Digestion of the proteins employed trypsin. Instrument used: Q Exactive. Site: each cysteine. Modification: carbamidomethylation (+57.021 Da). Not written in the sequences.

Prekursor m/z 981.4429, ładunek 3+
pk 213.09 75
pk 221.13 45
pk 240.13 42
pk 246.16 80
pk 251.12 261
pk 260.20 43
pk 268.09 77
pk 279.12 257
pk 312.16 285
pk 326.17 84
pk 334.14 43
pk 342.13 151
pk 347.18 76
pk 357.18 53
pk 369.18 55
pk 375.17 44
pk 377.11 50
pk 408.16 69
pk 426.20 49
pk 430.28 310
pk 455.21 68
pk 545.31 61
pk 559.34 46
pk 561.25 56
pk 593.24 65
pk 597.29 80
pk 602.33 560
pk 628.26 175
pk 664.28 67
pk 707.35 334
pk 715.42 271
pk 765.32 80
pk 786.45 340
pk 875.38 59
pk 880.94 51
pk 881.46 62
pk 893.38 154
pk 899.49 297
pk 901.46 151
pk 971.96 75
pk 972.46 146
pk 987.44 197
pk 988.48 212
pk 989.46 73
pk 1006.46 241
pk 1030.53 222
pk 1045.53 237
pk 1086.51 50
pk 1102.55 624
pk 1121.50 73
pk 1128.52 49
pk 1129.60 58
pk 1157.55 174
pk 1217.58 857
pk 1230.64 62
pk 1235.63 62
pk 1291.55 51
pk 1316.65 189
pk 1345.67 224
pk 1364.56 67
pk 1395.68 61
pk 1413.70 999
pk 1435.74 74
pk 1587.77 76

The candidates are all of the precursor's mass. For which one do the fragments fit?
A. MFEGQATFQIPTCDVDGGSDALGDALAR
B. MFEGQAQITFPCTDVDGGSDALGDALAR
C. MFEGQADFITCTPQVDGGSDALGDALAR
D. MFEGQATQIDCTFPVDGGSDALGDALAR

The answer is D.

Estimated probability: 0.90
Peak annotations: 246.16 (y2); 251.12 (a2); 279.12 (b2); 312.16 (PVD internal); 334.14 (FEG internal); 357.18 (QID internal); 369.18 (PVDG internal); 377.11 (DCT internal); 408.16 (b3); 426.20 (PVDGG internal); 430.28 (y4); 545.31 (y5); 593.24 (b5); 602.33 (y6); 664.28 (b6); 707.35 (y15^2+); 715.42 (y7); 765.32 (b7); 786.45 (y8); 875.38 (b8-H2O); 893.38 (b8); 1006.46 (b9); 1045.53 (y11); 1102.55 (y12); 1121.50 (b10); 1217.58 (y13); 1316.65 (y14); 1364.56 (b12-H2O); 1395.68 (y15-H2O); 1413.70 (y15)